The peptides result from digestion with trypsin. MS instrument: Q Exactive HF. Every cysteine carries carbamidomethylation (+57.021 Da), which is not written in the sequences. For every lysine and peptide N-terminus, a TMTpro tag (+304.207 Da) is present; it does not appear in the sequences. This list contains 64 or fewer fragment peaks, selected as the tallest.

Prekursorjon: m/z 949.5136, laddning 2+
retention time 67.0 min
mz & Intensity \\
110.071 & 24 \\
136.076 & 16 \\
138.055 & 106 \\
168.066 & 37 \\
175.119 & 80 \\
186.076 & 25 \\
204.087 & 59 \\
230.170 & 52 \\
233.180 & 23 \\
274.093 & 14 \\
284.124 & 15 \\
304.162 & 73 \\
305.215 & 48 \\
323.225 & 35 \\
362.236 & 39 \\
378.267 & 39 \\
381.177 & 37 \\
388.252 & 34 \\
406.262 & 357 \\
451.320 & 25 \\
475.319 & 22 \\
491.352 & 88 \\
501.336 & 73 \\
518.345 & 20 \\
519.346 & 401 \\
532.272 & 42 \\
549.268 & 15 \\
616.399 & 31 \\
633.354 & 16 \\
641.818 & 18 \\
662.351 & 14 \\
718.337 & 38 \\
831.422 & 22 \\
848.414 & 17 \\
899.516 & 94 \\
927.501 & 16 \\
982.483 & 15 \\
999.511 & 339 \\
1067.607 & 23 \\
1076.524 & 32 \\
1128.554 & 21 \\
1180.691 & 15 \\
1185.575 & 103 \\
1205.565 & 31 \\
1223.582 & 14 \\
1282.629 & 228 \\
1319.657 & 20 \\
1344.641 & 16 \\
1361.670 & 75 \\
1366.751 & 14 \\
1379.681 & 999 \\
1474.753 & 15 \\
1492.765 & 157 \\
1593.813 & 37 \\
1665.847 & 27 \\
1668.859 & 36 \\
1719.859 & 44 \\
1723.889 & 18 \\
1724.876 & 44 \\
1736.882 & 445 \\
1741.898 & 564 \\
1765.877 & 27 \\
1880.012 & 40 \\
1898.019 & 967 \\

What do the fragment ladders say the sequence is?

The precursor appears at m/z 949.5136 with charge 2+; its neutral mass is 1897.013 Da.

y series, read from the C-terminus, beginning at water plus a proton (19.018):
y1 175.119: +156.101 = R
y2 304.162: +129.043 = E
y4 532.272: +228.110 = perhaps D + L/I, or E + V, or M + P (order unknown)
y ion 718.337: +186.065 = perhaps W, or A + D, or E + G (order unknown)
y ion 831.422: +113.085 = L/I
y ion 999.511: +168.089 = perhaps A + P (order unknown)
y ion 1128.554: +129.043 = E
y ion 1185.575: +57.021 = G
y ion 1282.629: +97.054 = P
y ion 1379.681: +97.052 = P
y ion 1492.765: +113.084 = L/I
From the last y ion up to MH+: 405.25 = T with the terminal +304.21

From the N-terminus, the b series, with one proton (1.007) as its origin:
b1 406.262: +405.255 = T with the terminal +304.21
b2 519.346: +113.084 = L/I
b3 616.399: +97.053 = P
b ion 899.516: +283.117 = perhaps P + W (order unknown)
b ion 1067.607: +168.091 = perhaps A + P (order unknown)
b ion 1180.691: +113.084 = L/I
b ion 1366.751: +186.060 = perhaps W, or A + D, or E + G (order unknown)

Together the steps give TLPPGE[168.091]L[186.060][228.110]ER, with each open stretch written as its mass. Any L could be I.

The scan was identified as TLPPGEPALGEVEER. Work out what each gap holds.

The gap of 168.091 is PA, calculated 168.090.
The gap of 186.060 is GE, calculated 186.064.
The gap of 228.110 is VE, calculated 228.111.
Whole peptide: calculated 1897.012 Da, measured 1897.013.

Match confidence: very strong, 99%
Matched peaks:
175.119 y1
304.162 y2
532.272 y4
718.337 y6
831.422 y7
999.511 y9
1128.554 y10
1185.575 y11
1282.629 y12
641.818 y12(2+)
1379.681 y13
1492.765 y14
406.262 b1
519.346 b2
616.399 b3
899.516 b6
1067.607 b8
1180.691 b9
1366.751 b11
982.483 y9-17
1361.670 y13-18
1474.753 y14-18
501.336 b2-18
378.267 a1
491.352 a2
1898.019 precursor
284.124 int(PGE)
381.177 int(PPGE)
549.268 int(PPGEPA)
305.215 whole tag